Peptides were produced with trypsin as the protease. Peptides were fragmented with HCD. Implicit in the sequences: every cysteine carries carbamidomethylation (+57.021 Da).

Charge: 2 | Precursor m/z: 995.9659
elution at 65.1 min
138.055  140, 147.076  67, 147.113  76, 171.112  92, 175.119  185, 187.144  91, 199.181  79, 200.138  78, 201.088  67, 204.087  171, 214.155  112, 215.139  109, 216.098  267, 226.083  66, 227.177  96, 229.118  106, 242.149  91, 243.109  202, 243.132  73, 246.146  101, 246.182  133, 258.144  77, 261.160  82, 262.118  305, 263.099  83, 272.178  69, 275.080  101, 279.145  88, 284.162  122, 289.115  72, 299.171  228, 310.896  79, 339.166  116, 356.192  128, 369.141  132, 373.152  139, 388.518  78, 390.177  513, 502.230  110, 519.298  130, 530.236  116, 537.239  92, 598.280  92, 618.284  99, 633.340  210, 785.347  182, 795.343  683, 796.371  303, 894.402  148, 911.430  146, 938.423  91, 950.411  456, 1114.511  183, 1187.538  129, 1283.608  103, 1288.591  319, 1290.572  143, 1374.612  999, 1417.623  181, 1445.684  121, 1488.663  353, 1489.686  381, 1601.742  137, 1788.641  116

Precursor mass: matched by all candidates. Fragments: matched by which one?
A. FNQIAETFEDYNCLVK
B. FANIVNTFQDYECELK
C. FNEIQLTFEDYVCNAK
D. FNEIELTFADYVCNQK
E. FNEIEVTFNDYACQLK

Option A, FNQIAETFEDYNCLVK.

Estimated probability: 0.99
Ions assigned: b3 (390.177) | y12 (1488.663) | y10 (1288.591) | b2 (262.118) | y5 (633.340) | y11 (1417.623) | y7-NH3 (894.402) | y7 (911.430) | b3-NH3 (373.152) | y13 (1601.742) | y2 (246.182) | y4 (519.298) | y9 (1187.538) | internal NQI (356.192) | y1 (147.113)